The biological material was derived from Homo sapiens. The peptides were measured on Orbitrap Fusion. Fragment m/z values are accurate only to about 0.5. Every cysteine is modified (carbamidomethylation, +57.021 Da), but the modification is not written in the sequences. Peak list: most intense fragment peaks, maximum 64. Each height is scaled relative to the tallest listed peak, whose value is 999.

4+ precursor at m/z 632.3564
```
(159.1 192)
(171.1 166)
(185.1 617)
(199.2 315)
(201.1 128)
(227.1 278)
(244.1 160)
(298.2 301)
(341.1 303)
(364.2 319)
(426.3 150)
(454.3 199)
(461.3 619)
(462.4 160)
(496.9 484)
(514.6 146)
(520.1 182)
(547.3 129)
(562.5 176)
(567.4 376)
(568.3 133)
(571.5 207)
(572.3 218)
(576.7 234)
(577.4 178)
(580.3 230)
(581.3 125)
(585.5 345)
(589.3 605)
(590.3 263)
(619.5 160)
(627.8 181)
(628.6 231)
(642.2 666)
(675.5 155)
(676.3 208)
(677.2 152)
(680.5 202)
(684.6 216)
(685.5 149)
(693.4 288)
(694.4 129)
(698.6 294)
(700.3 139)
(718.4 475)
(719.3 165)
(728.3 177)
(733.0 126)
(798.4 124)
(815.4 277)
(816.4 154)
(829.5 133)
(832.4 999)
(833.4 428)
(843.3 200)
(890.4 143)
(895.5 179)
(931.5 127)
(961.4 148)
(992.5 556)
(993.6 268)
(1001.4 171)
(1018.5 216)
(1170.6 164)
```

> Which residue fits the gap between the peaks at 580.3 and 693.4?
Observed 113.1, residue mass 113.1, matched to leucine or isoleucine (L/I).

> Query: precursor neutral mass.
Evaluating 4 × (m/z − 1.00728) gives 2525.396 Da.

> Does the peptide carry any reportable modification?
Yes, specifically a heavy SILAC label on K7 and a heavy SILAC label on R21.

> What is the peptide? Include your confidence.
IIHTDIK[Label:13C(6)15N(2)]PENILLSVNEQYIR[Label:13C(6)15N(4)]
Confidence in the match: very high
Runners-up: -

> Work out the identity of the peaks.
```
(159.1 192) ?
(171.1 166) ?
(185.1 617) y1
(199.2 315) a2
(201.1 128) ?
(227.1 278) b2
(244.1 160) ?
(298.2 301) y2
(341.1 303) ?
(364.2 319) b3
(426.3 150) ?
(454.3 199) ?
(461.3 619) y3
(462.4 160) y3 isotope
(496.9 484) ?
(514.6 146) ?
(520.1 182) ?
(547.3 129) ?
(562.5 176) ?
(567.4 376) ?
(568.3 133) ?
(571.5 207) ?
(572.3 218) y4-NH3
(576.7 234) ?
(577.4 178) ?
(580.3 230) b5
(581.3 125) ?
(585.5 345) b10++
(589.3 605) y4
(590.3 263) y4 isotope
(619.5 160) ?
(627.8 181) ?
(628.6 231) ?
(642.2 666) b11++
(675.5 155) b6-H2O
(676.3 208) ?
(677.2 152) ?
(680.5 202) ?
(684.6 216) ?
(685.5 149) ?
(693.4 288) b6
(694.4 129) b6 isotope
(698.6 294) b12++
(700.3 139) ?
(718.4 475) y5
(719.3 165) y5 isotope
(728.3 177) ?
(733.0 126) ?
(798.4 124) b14++
(815.4 277) y6-NH3
(816.4 154) y6-NH3 isotope
(829.5 133) b7
(832.4 999) y6
(833.4 428) y6 isotope
(843.3 200) ?
(890.4 143) ?
(895.5 179) ?
(931.5 127) y7
(961.4 148) ?
(992.5 556) ?
(993.6 268) ?
(1001.4 171) ?
(1018.5 216) y8
(1170.6 164) ?
```

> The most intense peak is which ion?
Assignment for m/z 832.4: y6, i.e. the last 6 residues (NEQYIR), charge 1+.

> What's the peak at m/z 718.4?
At m/z 718.4: y5, corresponding to the last 5 residues (EQYIR), charge 1+.

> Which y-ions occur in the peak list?
y1, y2, y3, y4, y5, y6, y7 and y8.

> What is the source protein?
SRSF protein kinase 1 (SRPK1, Q96SB4), residues 209 to 229.